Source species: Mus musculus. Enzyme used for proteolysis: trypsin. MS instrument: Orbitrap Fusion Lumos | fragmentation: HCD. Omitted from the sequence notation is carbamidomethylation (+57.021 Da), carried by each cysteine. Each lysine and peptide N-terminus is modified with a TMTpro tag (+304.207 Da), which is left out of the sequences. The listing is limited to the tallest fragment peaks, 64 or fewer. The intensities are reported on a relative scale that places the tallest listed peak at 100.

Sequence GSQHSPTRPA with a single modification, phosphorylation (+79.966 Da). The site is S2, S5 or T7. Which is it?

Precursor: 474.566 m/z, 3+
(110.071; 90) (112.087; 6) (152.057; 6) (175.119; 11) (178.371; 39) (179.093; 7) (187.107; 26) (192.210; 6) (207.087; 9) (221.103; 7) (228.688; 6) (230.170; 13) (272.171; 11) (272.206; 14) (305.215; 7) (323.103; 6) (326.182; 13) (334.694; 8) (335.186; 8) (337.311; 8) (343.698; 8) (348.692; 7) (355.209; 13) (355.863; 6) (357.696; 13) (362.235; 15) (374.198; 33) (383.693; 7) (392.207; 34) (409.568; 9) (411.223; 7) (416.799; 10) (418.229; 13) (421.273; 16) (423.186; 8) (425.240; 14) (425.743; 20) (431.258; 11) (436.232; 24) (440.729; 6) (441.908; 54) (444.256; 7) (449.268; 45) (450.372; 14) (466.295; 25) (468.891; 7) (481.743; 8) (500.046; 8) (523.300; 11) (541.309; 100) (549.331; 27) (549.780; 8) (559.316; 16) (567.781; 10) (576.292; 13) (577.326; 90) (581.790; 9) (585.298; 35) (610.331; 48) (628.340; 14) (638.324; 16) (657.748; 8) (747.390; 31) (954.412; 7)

When tested against y4 at 444.256 and y5 at 541.309, the placement at S5 holds and the placement at T7 does not. It is S5, and not S2, that fits b4(2+) at 357.696, b2 at 449.268 and b3 at 577.326. Position of the modification: S5. Written out: GSQHS[Phospho]PTRPA.

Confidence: 0.99
Marked peaks: imm. H (110.071) | imm. R-NH3 (112.087) | y2 (187.107) | intact tag (305.215) | y3-NH3 (326.182) | b4-H2O(2+) (348.692) | int. PTR (355.209) | b4(2+) (357.696) | b1 (362.235) | y7-H3PO4(2+) (374.198) | b5-H3PO4(2+) (392.207) | a2 (421.273) | y7(2+) (423.186) | b2-H2O (431.258) | b6-H3PO4(2+) (440.729) | parent-H3PO4(3+) (441.908) | y4 (444.256) | b2 (449.268) | parent-NH3(3+) (468.891) | y9-H3PO4(2+) (481.743) | y5-H2O (523.300) | y5 (541.309) | a3 (549.331) | b3-H2O (559.316) | b3 (577.326) | y6-H3PO4 (610.331) | y7-H3PO4 (747.390)